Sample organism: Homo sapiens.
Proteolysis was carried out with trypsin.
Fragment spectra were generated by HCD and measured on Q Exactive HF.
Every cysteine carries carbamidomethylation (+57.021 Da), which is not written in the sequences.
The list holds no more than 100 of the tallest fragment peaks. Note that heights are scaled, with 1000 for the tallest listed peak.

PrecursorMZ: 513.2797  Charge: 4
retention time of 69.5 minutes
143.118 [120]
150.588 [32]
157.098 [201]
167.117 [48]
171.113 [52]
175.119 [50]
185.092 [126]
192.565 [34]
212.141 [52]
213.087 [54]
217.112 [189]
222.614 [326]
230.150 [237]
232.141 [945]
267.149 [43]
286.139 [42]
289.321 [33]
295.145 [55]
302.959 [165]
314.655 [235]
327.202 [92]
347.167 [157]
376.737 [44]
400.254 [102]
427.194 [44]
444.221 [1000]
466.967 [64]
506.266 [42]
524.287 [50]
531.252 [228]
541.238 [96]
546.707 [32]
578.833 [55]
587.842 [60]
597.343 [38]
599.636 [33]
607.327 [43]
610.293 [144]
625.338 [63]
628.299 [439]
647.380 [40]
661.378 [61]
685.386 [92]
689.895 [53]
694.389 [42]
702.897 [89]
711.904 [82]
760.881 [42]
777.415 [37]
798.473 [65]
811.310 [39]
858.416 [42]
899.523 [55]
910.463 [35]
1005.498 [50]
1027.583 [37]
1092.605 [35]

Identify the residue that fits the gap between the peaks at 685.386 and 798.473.
The match is leucine or isoleucine (L/I): gap 113.087, residue mass 113.084.

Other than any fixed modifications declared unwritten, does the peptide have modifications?
No, nothing to report.

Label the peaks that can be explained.
444.22 is y4, 232.14 is y2, 628.30 is y6, 222.61 is y4++, 230.15 is b2, 314.66 is y6++, 531.25 is y5, 157.10 is int PS-CO, 347.17 is y3, 610.29 is y6-H2O, 185.09 is int PS, 143.12 is int GL-CO, 400.25 is b4, 685.39 is b7, 702.90 is b13-H2O++, 711.90 is b13++, 798.47 is b8, 661.38 is b12++, 587.84 is b11++, 295.15 is int FF, 899.52 is b9, 578.83 is b11-H2O++, 213.09 is int PD, 171.11 is int GL, 212.14 is b2-H2O, 524.29 is int TKFF, 175.12 is y1, 427.19 is y4-NH3, 267.15 is int FF-CO, 858.42 is y8-H2O, 286.14 is int IDG, 760.88 is y14-NH3++

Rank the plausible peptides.
TKGLIDGLTKFFTPSPDGR, almost certain

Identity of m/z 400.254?
Ion b4 is the peak at m/z 400.254: the first 4 residues (TKGL), charge 1+.

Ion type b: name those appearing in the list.
b2, b4, b7, b8, b9, b11, b12 and b13.